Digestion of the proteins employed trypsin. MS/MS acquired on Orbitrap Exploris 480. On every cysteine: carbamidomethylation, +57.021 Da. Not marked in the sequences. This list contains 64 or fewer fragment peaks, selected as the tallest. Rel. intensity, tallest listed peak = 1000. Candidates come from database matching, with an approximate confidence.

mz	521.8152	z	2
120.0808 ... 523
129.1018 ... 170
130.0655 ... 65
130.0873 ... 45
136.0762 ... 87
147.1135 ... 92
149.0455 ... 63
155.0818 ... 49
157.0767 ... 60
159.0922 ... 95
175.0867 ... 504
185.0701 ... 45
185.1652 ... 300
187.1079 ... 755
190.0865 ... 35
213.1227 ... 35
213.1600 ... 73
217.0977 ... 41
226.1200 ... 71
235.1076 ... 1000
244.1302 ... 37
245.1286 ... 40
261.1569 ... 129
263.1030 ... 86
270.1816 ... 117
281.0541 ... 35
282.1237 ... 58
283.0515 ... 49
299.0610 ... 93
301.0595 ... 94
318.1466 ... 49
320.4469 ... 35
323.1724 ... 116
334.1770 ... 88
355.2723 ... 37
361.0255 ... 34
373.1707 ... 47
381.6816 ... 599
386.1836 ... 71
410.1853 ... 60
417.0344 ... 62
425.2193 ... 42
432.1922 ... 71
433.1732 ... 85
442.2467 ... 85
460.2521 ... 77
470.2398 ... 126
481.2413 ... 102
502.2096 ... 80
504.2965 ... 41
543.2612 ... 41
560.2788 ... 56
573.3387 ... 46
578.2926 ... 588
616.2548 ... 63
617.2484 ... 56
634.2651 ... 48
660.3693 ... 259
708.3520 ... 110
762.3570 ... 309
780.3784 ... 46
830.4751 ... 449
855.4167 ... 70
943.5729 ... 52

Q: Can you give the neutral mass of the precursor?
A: It is 1041.616 Da, since (m/z − 1.00728) × 2 gives that value.

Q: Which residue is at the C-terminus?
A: Arginine, written R.

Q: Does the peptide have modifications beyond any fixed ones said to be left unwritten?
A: None.

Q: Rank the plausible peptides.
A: VLGLSITSPR
Match confidence: very high

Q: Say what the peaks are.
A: a2 185.1652 | b2 213.1600 | b3 270.1816 | y4-H2O 442.2467 | y4 460.2521 | y5 573.3387 | y6 660.3693 | y8 830.4751

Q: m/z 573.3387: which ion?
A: m/z 573.3387 is identified as y5, representing the last 5 residues (ITSPR), charge 1+.

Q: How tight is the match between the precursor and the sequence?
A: Theoretical m/z = 521.8164, thus error = -2.3 ppm.

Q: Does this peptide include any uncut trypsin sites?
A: Missed sites: 0.